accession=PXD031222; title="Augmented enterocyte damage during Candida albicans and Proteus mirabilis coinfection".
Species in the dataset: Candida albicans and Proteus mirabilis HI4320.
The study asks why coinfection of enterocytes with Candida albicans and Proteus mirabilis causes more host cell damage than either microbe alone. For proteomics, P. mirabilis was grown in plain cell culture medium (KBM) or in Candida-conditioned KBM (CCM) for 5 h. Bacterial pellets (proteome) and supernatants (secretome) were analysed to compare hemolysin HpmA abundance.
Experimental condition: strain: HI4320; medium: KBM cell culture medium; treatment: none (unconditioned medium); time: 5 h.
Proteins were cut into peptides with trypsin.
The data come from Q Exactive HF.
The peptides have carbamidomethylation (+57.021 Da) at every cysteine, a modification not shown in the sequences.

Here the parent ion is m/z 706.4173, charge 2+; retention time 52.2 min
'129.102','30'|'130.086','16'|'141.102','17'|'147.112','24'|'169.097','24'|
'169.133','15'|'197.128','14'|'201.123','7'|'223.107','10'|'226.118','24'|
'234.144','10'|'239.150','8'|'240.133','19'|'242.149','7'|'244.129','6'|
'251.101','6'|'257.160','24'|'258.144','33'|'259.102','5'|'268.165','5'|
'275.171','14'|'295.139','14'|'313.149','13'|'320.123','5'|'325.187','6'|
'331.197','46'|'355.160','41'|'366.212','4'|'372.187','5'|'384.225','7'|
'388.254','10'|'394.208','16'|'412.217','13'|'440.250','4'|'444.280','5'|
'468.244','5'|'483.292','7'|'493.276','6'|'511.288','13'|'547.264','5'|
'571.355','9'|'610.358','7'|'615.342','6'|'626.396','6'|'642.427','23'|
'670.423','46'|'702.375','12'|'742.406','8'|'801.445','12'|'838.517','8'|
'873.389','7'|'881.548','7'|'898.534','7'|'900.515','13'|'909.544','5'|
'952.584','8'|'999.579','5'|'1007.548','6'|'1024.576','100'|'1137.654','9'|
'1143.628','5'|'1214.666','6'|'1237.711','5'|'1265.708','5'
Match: RVTITVPAADIQK
Estimated probability: 99%
Modifications: none; Elemental formula: C62H110N18O19; Calculated monoisotopic mass: 1410.8195 Da; Error: +0.4 ppm; Share of listed intensity explained: 52%; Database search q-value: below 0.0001; Protein match: Trigger factor (tig, B4EU52); Position in protein: 14-26; Neutral mass: 1410.820 Da
Annotated peaks:
1024.58	b10
670.42	b6
355.16	internal PAAD
258.14	y2-NH3
129.10	y1-H2O
257.16	y2-H2O
147.11	y1
642.43	a6
240.13	internal PAA
130.09	y1-NH3
275.17	y2
388.25	y3
571.36	b5
1137.65	b11
239.15	b2-NH3
838.52	b8
742.41	y7
881.55	a9
1007.55	b10-NH3
909.54	b9
1265.71	b12
1237.71	y12-H2O
468.24	internal PAADI
Probable second peptide in the scan: VPAGSVVVSGNLPSK/2 at m/z 705.90, with b2 197.13, y2 234.14, b3 268.17, b4 325.19, y3 331.20, b5 412.22, y4 444.28, b6 511.29, b7 610.36, y6 615.34, y7 702.38, y8 801.45, y9 900.52, y10 999.58, y12 1143.63, y13 1214.67